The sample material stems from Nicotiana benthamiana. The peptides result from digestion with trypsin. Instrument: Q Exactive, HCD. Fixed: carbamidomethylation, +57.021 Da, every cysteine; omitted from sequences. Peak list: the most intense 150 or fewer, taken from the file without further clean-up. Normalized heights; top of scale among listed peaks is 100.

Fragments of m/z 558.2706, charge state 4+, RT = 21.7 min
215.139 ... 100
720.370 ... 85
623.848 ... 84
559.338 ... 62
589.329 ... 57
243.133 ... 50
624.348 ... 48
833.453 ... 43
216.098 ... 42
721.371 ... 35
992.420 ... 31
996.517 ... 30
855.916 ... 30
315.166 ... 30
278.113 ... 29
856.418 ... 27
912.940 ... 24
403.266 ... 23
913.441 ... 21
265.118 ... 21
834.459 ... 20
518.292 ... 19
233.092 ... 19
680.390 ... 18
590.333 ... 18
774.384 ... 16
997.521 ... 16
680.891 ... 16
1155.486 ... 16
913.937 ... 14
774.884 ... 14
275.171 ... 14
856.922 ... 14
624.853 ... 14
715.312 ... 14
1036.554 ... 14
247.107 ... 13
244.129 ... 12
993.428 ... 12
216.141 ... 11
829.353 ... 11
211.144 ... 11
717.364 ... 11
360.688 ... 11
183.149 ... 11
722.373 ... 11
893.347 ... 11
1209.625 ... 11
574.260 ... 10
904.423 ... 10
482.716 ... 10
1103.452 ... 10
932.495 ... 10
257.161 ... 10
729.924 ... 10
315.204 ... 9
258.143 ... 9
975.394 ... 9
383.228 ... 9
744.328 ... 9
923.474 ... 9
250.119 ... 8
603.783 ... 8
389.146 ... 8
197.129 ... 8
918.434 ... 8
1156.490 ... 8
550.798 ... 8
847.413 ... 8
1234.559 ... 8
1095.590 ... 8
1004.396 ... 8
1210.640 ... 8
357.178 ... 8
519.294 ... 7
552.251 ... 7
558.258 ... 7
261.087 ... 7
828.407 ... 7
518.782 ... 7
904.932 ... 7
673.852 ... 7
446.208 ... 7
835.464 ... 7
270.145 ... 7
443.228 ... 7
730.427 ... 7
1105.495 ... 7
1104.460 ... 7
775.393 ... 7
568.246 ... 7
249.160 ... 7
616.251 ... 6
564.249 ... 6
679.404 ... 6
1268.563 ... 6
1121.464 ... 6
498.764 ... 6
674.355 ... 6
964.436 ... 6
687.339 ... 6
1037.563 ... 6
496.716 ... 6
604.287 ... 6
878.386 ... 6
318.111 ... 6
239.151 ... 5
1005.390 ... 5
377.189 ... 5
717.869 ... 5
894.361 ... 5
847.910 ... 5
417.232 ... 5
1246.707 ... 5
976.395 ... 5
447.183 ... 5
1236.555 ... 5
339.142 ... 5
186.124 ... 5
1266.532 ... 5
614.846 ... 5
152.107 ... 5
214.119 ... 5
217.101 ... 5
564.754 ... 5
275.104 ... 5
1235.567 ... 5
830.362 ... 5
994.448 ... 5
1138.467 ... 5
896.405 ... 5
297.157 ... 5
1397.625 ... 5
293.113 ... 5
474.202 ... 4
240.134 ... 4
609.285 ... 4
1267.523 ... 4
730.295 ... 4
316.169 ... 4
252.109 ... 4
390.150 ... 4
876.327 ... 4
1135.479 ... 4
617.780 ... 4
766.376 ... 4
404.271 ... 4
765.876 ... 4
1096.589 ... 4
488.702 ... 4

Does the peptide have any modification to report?
Negative.

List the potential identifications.
LEYNYNSHNVYIMADKQK
Confidence: very high, 99%

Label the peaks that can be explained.
| m/z | ion |
|---|---|
| 186.12 | int. NV-CO |
| 214.12 | int. NV |
| 215.14 | a2 |
| 216.14 | a2 iso1 |
| 243.13 | b2 |
| 244.13 | int. DK |
| 250.12 | int. YN-CO |
| 252.11 | int. HN |
| 257.16 | y2-H2O |
| 258.14 | y2-NH3 |
| 265.12 | int. EY-CO |
| 275.10 | int. EY-H2O |
| 275.17 | y2 |
| 278.11 | int. YN |
| 293.11 | int. EY |
| 316.17 | int. IMA |
| 318.11 | int. MAD |
| 339.14 | int. NSH |
| 360.69 | y6++ |
| 403.27 | y3 |
| 404.27 | y3 iso1 |
| 417.23 | y7++ |
| 443.23 | int. ADKQ |
| 446.21 | int. MADK |
| 498.76 | y8++ |
| 518.29 | y4 |
| 519.29 | y4 iso1 |
| 568.25 | b9++ |
| 589.33 | y5 |
| 590.33 | y5 iso1 |
| 617.78 | b10++ |
| 673.85 | y11++ |
| 674.36 | y11++ iso1 |
| 717.36 | y12++ |
| 717.87 | y12++ iso1 |
| 720.37 | y6 |
| 721.37 | y6 iso1 |
| 722.37 | y6 iso2 |
| 765.88 | y13-NH3++ |
| 766.38 | y13-NH3++ iso1 |
| 774.38 | y13++ |
| 774.88 | y13++ iso1 |
| 833.45 | y7 |
| 834.46 | y7 iso1 |
| 835.46 | y7 iso2 |
| 855.92 | y14++ |
| 856.42 | y14++ iso1 |
| 856.92 | y14++ iso2 |
| 904.42 | y15-NH3++ |
| 904.93 | y15-NH3++ iso1 |
| 912.94 | y15++ |
| 913.44 | y15++ iso1 |
| 913.94 | y15++ iso2 |
| 996.52 | y8 |
| 997.52 | y8 iso1 |
| 1095.59 | y9 |
| 1096.59 | y9 iso1 |
| 1135.48 | b9 |
| 1209.63 | y10 |
Apparently also in the isolation window: TNVIPIIEDARHPAK [z=3] - b2 216.10, b3 315.17, y3 315.20, y8 923.47, y9 1036.55